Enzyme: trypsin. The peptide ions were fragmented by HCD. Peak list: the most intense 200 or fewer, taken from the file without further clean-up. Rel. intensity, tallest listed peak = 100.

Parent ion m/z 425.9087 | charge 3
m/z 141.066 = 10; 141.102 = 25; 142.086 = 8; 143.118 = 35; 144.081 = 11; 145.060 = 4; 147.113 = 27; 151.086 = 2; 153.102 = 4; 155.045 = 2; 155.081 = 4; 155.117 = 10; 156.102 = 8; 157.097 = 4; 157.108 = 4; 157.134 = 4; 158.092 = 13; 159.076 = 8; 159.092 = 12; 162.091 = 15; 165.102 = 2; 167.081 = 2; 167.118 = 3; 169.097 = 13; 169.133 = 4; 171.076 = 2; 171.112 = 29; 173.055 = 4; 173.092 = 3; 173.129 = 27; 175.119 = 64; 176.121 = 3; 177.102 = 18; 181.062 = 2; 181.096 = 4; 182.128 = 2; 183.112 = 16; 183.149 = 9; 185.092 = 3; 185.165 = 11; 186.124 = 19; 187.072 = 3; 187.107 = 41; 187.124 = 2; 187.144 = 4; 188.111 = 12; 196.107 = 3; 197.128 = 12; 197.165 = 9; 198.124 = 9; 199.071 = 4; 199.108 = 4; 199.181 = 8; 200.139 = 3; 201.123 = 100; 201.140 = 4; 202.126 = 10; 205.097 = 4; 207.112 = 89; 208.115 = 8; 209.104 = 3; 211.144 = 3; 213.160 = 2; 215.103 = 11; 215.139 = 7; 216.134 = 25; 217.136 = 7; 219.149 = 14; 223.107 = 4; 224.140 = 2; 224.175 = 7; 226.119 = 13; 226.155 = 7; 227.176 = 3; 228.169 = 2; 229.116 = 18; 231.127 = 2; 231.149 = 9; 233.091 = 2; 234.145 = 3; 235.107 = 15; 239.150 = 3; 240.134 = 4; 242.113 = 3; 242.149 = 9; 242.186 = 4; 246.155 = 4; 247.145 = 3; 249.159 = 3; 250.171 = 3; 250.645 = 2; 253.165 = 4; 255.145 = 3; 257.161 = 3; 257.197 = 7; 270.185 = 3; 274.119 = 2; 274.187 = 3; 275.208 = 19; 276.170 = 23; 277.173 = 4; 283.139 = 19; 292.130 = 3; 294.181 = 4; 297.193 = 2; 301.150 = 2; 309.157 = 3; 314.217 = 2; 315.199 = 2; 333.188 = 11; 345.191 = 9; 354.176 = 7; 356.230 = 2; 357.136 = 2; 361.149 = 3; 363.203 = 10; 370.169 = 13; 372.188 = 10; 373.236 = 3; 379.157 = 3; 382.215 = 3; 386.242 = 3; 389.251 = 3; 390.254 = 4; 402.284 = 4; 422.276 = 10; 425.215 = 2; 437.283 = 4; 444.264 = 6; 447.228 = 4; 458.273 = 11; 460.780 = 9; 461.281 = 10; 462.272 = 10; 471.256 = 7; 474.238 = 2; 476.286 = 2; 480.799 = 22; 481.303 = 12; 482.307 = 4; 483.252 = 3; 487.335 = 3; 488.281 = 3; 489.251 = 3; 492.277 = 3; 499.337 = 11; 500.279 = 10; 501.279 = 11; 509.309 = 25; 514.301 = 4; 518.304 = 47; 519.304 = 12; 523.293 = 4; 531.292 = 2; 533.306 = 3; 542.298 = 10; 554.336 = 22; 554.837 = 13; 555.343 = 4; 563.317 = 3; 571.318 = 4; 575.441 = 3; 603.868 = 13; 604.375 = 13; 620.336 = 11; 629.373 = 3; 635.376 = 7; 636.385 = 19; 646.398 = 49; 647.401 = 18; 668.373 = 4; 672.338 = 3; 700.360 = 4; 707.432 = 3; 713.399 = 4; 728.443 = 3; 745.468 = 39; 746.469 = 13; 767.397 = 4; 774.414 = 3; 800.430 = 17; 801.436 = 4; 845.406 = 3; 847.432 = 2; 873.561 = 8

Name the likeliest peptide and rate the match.
SFKLSGFSFKK
ID confidence: almost certain

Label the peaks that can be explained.
147.11 [y(1)], 275.21 [y(2)], 422.28 [y(3)], 509.31 [y(4)], 713.40 [y(6)], 800.43 [y(7)], 235.11 [b(2)], 363.20 [b(3)], 476.29 [b(4)], 563.32 [b(5)], 620.34 [b(6)], 257.20 [y(2)-H2O], 492.28 [y(4)-NH3], 246.16 [y(4)-H2O++], 345.19 [b(3)-H2O], 458.27 [b(4)-H2O], 207.11 [a(2)], 208.12 [a(2) 13C], 801.44 [y(7) 13C]

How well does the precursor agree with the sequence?
Theoretical m/z = 425.9080, thus error = +1.5 ppm.